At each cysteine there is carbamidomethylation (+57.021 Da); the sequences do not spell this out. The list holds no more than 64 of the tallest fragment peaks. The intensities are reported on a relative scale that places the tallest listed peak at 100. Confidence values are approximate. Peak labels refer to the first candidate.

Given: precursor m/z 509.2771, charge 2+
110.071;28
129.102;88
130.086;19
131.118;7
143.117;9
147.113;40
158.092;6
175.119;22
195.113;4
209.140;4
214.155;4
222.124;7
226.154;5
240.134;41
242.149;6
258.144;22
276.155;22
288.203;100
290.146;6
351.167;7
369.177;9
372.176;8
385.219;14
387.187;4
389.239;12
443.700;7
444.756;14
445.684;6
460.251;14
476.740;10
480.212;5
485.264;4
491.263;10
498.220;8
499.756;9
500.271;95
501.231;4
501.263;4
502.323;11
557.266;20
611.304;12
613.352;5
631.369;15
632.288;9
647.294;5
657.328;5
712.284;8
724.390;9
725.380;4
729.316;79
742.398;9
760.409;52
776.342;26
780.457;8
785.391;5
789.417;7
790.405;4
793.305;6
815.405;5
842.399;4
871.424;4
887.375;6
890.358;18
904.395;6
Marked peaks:
* 147.113 = y1 +K
* 276.155 = y2 +E
* 389.239 = y3 +I
* 502.323 = y4 +L
* 631.369 = y5 +E
* 760.409 = y6 +E
* 444.756 = y7++ +K
* 258.144 = b2 +EK
* 387.187 = b3 +E
* 742.398 = b6 +ELI
* 129.102 = y1-H2O
* 130.086 = y1-NH3
* 613.352 = y5-H2O
* 240.134 = b2-H2O
* 369.177 = b3-H2O
* 498.220 = b4-H2O
* 611.304 = b5-H2O
* 724.390 = b6-H2O
* 500.271 = precursor-H2O++
* 372.176 = int(EEL)
First choice: EKEELIEK (0.99)
Calculated mass: 1016.5390 Da | Precursor error: +0.6 ppm | Share of listed intensity explained: 48% | Bonds covered: 7 of 7 | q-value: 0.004 | Measured neutral mass: 1016.540 Da | Residues the ladder does not order: none

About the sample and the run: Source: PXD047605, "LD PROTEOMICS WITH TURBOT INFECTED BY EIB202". The sample originates from Scophthalmus maximus. The sample: material: liver lipid droplets; time: 48 hours post-injection; treatment: PBS injection (control). The peptides result from digestion with trypsin. MS/MS on Q Exactive HF, fragmentation by HCD.